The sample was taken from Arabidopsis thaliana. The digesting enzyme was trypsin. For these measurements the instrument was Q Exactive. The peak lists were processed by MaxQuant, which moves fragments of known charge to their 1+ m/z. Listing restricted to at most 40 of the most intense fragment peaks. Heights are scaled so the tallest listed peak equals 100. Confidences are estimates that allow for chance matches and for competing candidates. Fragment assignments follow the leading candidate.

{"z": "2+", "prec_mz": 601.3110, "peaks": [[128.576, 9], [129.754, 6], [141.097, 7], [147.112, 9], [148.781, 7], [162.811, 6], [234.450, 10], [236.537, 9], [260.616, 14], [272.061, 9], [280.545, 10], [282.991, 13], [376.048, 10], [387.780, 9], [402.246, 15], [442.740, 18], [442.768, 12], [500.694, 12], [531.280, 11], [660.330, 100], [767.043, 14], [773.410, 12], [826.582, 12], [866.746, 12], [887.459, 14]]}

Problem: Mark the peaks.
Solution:
- y3 +LNR, 402.246
- y4 +E, 531.280
- y5 +E, 660.330
- y6 +I, 773.410
- y7 +N, 887.459

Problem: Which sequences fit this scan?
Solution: LSNNIEELNR, 99%

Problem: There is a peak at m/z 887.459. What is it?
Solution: m/z 887.459 is y7: the last 7 residues (NIEELNR), charge 1+.

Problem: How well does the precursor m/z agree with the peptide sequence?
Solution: Theoretical m/z = 601.3122, thus error = -2.0 ppm.

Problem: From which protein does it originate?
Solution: CRM-domain containing factor CFM2, chloroplastic (CFM2, Q8L7C2), residues 707 to 716.

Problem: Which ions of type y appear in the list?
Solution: y3, y4, y5, y6 and y7.